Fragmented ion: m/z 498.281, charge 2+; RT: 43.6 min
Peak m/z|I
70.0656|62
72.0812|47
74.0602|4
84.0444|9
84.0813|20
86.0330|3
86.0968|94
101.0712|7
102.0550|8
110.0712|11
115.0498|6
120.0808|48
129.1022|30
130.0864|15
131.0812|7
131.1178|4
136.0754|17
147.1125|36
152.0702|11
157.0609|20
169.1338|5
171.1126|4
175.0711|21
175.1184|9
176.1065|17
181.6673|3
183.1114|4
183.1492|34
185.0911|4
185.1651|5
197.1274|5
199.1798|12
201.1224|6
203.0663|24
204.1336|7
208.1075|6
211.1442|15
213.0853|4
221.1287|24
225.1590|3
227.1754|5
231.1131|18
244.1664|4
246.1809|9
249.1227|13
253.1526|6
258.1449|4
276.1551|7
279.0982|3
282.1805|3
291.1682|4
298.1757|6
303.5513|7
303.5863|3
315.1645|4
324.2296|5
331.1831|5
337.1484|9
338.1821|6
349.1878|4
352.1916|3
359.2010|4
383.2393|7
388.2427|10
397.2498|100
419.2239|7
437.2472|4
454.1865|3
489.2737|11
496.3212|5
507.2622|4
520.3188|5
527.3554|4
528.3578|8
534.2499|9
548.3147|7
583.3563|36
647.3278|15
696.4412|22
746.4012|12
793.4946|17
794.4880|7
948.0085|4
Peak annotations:
y1 +K: 147.1125
y2 +V: 246.1809
y3 +H: 383.2393
y4 +L: 496.3212
y5 +S: 583.3563
y6 +L: 696.4412
y7 +P: 793.4946
y7^2+: 397.2498
b2 +SD: 203.0663
y1-18: 129.1022
y1-17: 130.0864
y7-18^2+: 388.2427
a2: 175.0711
prec-18^2+: 489.2737
internal LS-18: 183.1114
internal PL-28: 183.1492
internal DP-28: 185.0911
internal LS: 201.1224
internal PL: 211.1442
internal DP: 213.0853
internal PLS: 298.1757
internal SLH: 338.1821
internal SLHV: 437.2472
internal PLSLH: 548.3147
P immonium: 70.0656
V immonium: 72.0812
K-17 immonium: 84.0813
L/I immonium: 86.0968
H immonium: 110.0712
Candidate peptides:
  SDPLSLHVK: 99%
Chemical formula: C44H74N12O14
Calculated mass: 994.5447 Da
Bonds covered: 7 of 8
Measured neutral mass: 994.547 Da
Order not shown by the fragments: S1-D2

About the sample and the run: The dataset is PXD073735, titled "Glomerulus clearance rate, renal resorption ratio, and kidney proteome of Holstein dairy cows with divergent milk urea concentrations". Sampled organism(s): Bos taurus. The sample: strain: German Holstein; material: kidney cortex and medulla; medium: total mixed ration, 15% crude protein. Digested with trypsin. For these measurements the instrument was Q Exactive HF.